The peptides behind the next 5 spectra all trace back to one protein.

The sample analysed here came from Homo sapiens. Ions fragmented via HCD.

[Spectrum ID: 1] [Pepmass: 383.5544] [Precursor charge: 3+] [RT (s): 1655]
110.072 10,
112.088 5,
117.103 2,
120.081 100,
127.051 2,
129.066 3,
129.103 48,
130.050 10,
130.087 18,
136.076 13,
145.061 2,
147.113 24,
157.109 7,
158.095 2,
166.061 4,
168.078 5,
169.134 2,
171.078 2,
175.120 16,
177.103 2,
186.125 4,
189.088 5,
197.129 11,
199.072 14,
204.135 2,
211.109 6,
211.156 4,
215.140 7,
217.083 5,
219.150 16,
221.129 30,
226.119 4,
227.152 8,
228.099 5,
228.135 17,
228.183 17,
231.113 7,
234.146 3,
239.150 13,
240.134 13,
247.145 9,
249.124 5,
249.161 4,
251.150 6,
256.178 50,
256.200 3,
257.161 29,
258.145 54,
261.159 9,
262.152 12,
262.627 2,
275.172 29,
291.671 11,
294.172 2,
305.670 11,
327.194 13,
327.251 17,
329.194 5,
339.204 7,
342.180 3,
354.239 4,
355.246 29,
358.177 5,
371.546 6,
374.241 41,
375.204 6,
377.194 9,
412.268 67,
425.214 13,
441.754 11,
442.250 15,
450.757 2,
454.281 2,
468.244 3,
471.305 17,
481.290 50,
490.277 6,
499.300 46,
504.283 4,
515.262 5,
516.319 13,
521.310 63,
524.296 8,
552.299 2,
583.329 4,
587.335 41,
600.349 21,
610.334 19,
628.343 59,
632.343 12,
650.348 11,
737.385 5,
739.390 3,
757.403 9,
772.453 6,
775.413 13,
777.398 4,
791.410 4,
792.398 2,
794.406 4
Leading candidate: RVVGSEFVQK, secure, 99%
Ion assignments:
112.09	R-NH3 immonium
120.08	F immonium
127.05	GS-H2O internal
129.10	y1-H2O
130.09	y1-NH3
145.06	GS internal
147.11	y1
189.09	SE-CO internal
199.07	SE-H2O internal
217.08	SE internal
219.15	FV-CO internal
228.14	VQ internal
228.18	a2
239.15	b2-NH3
247.15	FV internal
256.18	b2
257.16	y2-H2O
258.15	y2-NH3
261.16	y4²⁺
275.17	y2
305.67	b6-H2O²⁺
327.25	a3
355.25	b3
374.24	y3
375.20	FVQ internal
412.27	b4
471.31	a5
481.29	b5-H2O
499.30	b5
504.28	y4-NH3
521.31	y4
600.35	a6
610.33	b6-H2O
628.34	b6
632.34	y5-H2O
650.35	y5
737.39	y6
757.40	b7-H2O
775.41	b7
794.41	y7

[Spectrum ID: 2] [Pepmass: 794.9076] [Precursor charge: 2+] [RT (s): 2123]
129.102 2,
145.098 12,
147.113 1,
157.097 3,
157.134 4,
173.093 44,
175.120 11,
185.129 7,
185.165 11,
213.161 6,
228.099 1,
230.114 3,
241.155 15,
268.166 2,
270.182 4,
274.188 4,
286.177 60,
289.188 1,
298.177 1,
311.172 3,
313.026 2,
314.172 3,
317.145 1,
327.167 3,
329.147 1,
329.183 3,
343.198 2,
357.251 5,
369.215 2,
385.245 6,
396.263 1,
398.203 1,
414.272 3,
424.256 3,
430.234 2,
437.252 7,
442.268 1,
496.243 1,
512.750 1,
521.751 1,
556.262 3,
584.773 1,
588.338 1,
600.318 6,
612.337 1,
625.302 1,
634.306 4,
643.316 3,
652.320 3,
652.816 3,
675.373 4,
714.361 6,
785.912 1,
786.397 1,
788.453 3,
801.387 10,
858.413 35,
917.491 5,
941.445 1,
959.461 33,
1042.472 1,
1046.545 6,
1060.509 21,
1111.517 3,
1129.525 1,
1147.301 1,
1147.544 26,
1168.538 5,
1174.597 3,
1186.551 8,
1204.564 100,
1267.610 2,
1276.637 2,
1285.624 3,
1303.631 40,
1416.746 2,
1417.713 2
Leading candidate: TAIVGSTTGSNYYVR, secure, 99%
Ion assignments:
129.10	VG-CO internal
145.10	a2
157.10	VG internal
157.13	AI-CO internal
173.09	b2
175.12	y1
185.13	AI internal
185.17	IV-CO internal
213.16	IV internal
268.17	b3-H2O
270.18	IVG internal
274.19	y2
286.18	b3
357.25	a4
385.25	b4
414.27	a5
424.26	b5-H2O
437.25	y3
442.27	b5
521.75	y9-H2O²⁺
600.32	y4
612.34	b7-H2O
643.32	y12-H2O²⁺
652.32	y12²⁺
652.82	y12²⁺ M+1
714.36	y5
786.40	parent-NH3²⁺
801.39	y6
858.41	y7
941.45	y8-H2O
959.46	y8
1060.51	y9
1129.53	y10-H2O
1147.54	y10
1186.55	y11-H2O
1204.56	y11
1285.62	y12-H2O
1303.63	y12

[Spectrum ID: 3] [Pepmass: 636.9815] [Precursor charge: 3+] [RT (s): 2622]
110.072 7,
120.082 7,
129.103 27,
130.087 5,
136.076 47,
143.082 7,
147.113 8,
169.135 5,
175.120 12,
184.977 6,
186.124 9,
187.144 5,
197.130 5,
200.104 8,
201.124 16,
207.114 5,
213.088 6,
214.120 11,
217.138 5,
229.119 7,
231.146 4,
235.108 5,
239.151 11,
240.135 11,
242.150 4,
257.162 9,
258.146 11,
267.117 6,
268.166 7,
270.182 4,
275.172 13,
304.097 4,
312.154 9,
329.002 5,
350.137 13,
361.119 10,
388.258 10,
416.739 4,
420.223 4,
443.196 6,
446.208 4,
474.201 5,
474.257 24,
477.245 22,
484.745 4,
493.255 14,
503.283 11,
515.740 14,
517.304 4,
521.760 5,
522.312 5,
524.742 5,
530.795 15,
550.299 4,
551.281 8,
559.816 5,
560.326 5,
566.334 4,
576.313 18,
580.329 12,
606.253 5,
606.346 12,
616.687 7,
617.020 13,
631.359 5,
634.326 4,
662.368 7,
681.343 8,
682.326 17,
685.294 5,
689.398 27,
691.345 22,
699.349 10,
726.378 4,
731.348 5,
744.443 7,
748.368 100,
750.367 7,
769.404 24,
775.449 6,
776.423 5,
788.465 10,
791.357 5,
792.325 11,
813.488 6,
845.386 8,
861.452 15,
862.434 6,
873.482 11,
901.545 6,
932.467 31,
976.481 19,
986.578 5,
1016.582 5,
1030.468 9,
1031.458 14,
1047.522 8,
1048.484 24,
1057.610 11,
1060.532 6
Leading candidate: QKPDVMYADIGGMDIQK, secure, 99%
Ion assignments:
129.10	y1-H2O
130.09	y1-NH3
136.08	Y immonium
147.11	y1
201.12	DI-CO internal
207.11	YA-CO internal
213.09	PD internal
229.12	DI internal
235.11	YA internal
239.15	b2-H2O
240.14	b2-NH3
242.15	IQ internal
257.16	b2
258.15	y2-NH3
275.17	y2
304.10	GMD internal
312.15	PDV internal
350.14	YAD internal
361.12	GGMD internal
388.26	y3
443.20	PDVM internal
503.28	y4
515.74	b9-H2O²⁺
524.74	b9²⁺
550.30	b5-H2O
551.28	b5-NH3
634.33	y5
681.34	b6-H2O
682.33	b6-NH3
691.35	y6
699.35	b6
731.35	y7-NH3
748.37	y7
845.39	b7-NH3
861.45	y8
976.48	y9
1030.47	b9-H2O
1031.46	b9-NH3
1047.52	y10
1048.48	b9

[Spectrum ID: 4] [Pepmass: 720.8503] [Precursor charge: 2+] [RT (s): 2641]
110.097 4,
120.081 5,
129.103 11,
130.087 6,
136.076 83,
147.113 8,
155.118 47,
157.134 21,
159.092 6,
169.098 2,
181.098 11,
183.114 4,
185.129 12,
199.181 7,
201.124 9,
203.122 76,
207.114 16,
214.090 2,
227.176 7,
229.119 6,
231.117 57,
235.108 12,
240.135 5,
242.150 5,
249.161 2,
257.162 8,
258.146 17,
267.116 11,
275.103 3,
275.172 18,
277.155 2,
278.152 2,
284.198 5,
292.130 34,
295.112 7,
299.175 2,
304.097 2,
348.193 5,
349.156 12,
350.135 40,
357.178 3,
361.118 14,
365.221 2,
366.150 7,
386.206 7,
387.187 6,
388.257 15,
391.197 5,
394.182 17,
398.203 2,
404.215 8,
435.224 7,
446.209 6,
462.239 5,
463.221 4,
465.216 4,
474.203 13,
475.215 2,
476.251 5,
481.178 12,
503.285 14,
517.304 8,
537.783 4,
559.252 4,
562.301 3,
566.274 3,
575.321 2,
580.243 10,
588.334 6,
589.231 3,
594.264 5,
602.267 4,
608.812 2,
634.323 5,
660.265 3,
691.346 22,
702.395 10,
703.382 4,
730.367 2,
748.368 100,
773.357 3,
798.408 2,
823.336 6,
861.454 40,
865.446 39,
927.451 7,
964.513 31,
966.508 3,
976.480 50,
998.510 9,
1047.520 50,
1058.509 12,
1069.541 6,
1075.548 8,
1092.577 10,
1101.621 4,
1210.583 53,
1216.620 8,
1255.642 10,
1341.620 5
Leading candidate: VMYADIGGMDIQK, secure, 99%
Ion assignments:
129.10	y1-H2O
130.09	y1-NH3
136.08	Y immonium
147.11	y1
201.12	DI-CO internal
203.12	a2
207.11	YA-CO internal
229.12	DI internal
231.12	b2
235.11	YA internal
242.15	IQ internal
257.16	y2-H2O
258.15	y2-NH3
267.12	MY-CO internal
275.17	y2
295.11	MY internal
304.10	GMD internal
350.14	YAD internal
357.18	DIQ internal
361.12	GGMD internal
366.15	MYA internal
388.26	y3
394.18	b3
463.22	YADI internal
465.22	b4
481.18	MYAD internal
503.29	y4
580.24	b5
634.32	y5
691.35	y6
748.37	y7
861.45	y8
976.48	y9
1047.52	y10
1210.58	y11
1341.62	y12

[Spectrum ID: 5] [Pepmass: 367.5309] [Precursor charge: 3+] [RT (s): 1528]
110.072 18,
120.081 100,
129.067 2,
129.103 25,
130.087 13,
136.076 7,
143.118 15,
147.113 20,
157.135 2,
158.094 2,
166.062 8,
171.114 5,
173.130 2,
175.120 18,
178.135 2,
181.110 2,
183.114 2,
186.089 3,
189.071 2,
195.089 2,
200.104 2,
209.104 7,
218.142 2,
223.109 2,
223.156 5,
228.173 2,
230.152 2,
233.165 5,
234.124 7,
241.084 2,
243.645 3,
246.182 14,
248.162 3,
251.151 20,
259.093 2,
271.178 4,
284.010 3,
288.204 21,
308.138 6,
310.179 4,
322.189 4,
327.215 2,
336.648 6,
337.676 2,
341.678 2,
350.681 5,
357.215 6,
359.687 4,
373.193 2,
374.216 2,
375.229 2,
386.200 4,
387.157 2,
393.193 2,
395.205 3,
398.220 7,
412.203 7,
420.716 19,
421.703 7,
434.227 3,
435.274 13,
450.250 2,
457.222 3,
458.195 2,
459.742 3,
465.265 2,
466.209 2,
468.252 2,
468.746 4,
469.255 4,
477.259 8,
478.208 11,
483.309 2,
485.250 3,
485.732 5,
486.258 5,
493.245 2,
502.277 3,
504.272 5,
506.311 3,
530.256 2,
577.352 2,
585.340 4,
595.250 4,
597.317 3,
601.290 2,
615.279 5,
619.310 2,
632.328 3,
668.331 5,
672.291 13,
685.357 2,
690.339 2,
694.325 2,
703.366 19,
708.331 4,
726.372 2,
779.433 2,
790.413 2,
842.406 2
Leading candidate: FLHAQEEVK, secure, 99%
Ion assignments:
110.07	H immonium
120.08	F immonium
129.10	y1-H2O
130.09	y1-NH3
147.11	y1
181.11	HA-CO internal
200.10	AQ internal
209.10	HA internal
223.16	LH-CO internal
228.17	y2-H2O
233.17	a2
241.08	EE-H2O internal
246.18	y2
251.15	LH internal
259.09	EE internal
322.19	LHA internal
357.22	y3-H2O
375.23	y3
398.22	b3
412.20	y7-NH3²⁺
420.72	y7²⁺
450.25	LHAQ internal
466.21	HAQE internal
468.25	y8-H2O²⁺
468.75	y8-NH3²⁺
469.26	b4
477.26	y8²⁺
486.26	y4-H2O
504.27	y4
597.32	b5
632.33	y5
685.36	y6-H2O
703.37	y6

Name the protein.
26S proteasome regulatory subunit 6B (PSMC4, P43686).

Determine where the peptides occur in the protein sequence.
FLHAQEEVK (72-80), TAIVGSTTGSNYYVR (100-114), QKPDVMYADIGGMDIQK (158-174), VMYADIGGMDIQK (162-174), RVVGSEFVQK (229-238).

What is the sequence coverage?
Coverage by residue: 51 of 418 (12%).